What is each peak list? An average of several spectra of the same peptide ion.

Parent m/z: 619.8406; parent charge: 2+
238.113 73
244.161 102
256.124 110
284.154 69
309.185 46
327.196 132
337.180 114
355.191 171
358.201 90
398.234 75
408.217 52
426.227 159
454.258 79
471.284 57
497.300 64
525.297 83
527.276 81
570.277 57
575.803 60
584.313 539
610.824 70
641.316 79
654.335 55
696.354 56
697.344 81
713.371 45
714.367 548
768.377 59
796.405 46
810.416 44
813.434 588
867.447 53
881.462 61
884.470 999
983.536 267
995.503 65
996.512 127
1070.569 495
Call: APSVAVENLNPK
Confidence: 0.99
Modified residues: none
Chemical formula: C54H91N15O18
Cleavages seen: 10 of 11
Peak annotations:
238.113 73 b3-H2O
244.161 102 y2
256.124 110 b3
284.154 69 PSV internal
309.185 46 n/a
327.196 132 a4
337.180 114 b4-H2O
355.191 171 b4
358.201 90 y3
398.234 75 a5
408.217 52 b5-H2O
426.227 159 b5
454.258 79 y4-NH3
471.284 57 y4
497.300 64 a6
525.297 83 b6
527.276 81 y10-NH3²⁺
570.277 57 n/a
575.803 60 y11-NH3²⁺
584.313 539 y11²⁺
610.824 70 precursor-H2O²⁺
641.316 79 n/a
654.335 55 b7
696.354 56 y6-H2O
697.344 81 y6-NH3
713.371 45 n/a
714.367 548 y6
768.377 59 b8
796.405 46 y7-NH3
810.416 44 n/a
813.434 588 y7
867.447 53 y8-NH3
881.462 61 b9
884.470 999 y8
983.536 267 y9
995.503 65 b10
996.512 127 n/a
1070.569 495 y10

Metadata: The analysed material came from Zea mays. Fragmentation used: CID.